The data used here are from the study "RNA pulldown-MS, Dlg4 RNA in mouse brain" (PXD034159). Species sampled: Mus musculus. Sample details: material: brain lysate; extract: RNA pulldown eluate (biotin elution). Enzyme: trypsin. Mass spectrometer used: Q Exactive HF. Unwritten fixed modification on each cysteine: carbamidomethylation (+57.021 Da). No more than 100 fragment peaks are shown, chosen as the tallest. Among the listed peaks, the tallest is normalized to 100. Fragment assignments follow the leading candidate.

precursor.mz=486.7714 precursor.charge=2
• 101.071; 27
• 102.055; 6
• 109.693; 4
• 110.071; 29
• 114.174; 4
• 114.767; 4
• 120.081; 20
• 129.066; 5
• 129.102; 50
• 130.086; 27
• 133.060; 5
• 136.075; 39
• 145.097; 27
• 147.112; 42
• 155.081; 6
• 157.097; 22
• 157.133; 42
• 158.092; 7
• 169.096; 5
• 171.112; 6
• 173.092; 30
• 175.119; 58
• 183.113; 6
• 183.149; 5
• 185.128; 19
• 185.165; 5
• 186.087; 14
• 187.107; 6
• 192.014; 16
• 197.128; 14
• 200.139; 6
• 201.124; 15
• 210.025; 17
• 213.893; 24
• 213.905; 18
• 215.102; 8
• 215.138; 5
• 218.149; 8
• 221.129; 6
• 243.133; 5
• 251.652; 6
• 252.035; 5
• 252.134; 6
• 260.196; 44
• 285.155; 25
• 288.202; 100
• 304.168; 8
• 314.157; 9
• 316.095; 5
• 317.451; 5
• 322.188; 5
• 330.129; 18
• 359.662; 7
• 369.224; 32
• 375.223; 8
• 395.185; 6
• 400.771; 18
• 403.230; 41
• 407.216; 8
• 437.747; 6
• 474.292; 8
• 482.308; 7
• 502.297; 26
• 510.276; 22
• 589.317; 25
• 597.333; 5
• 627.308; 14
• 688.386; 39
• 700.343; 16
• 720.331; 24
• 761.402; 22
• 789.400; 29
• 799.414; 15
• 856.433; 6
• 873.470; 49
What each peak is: 147.11 y(1) +K; 260.20 y(2) +I; 375.22 y(3) +D; 474.29 y(4) +V; 589.32 y(5) +D; 688.39 y(6) +V; 873.47 y(8) +GQ; 157.10 b(2) +VG; 285.16 b(3) +Q; 130.09 y(1)-NH3; 799.41 y(7)-NH3; 856.43 y(8)-NH3; 129.10 a(2); 330.13 int DVD; 101.07 immonium Q
Interpretation: VGQVDVDIK 99%
Mods: none; Calculated mass: 971.5288 Da; Error: -0.5 ppm; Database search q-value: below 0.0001; Taxon: Mus musculus; Measured neutral mass: 971.528 Da